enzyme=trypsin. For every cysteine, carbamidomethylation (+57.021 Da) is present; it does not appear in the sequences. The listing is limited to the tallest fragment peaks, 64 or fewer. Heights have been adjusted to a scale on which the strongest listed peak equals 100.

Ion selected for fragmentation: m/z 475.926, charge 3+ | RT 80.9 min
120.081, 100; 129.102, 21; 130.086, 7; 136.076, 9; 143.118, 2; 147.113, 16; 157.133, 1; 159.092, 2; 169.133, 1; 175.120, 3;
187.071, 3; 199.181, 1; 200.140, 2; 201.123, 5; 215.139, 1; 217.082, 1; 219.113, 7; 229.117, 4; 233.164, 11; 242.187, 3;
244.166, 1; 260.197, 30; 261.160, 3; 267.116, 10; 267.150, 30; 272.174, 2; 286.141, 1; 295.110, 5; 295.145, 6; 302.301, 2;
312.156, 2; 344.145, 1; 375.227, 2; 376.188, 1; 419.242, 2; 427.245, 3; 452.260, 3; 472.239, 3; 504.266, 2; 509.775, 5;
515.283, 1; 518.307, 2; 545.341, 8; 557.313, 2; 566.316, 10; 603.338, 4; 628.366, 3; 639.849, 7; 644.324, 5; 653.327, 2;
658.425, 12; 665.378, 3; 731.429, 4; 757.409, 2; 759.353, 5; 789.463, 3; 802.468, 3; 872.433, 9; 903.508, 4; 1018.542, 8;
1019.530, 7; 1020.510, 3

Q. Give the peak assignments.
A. 147.113 y1, 260.197 y2, 375.227 y3, 504.266 y4, 603.338 y5, 731.429 y6, 802.468 y7, 903.508 y8, 452.260 y8++, 1018.542 y9, 509.775 y9++, 566.316 y10++, 639.849 y11++, 295.145 b2, 129.102 y1-H2O, 130.086 y1-NH3, 242.187 y2-H2O, 557.313 y10-H2O++, 267.150 a2, 200.140 int AK, 201.123 int ID-CO, 217.082 int DT, 229.117 int ID, 233.164 int FI-CO, 261.160 int FI, 344.145 int VED, 376.188 int FID, 472.239 int KVED, 120.081 imm. F

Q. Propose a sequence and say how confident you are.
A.
1) FFIDTAKVEDIK (confident, 99%)

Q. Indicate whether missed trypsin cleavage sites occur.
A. After K7; 1 in total.

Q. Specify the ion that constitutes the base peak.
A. The signal at m/z 120.081 corresponds to imm. F, namely the immonium ion of phenylalanine.

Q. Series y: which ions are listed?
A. y1, y2, y3, y4, y5, y6, y7, y8, y9, y10 and y11.

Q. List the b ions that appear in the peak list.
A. b2.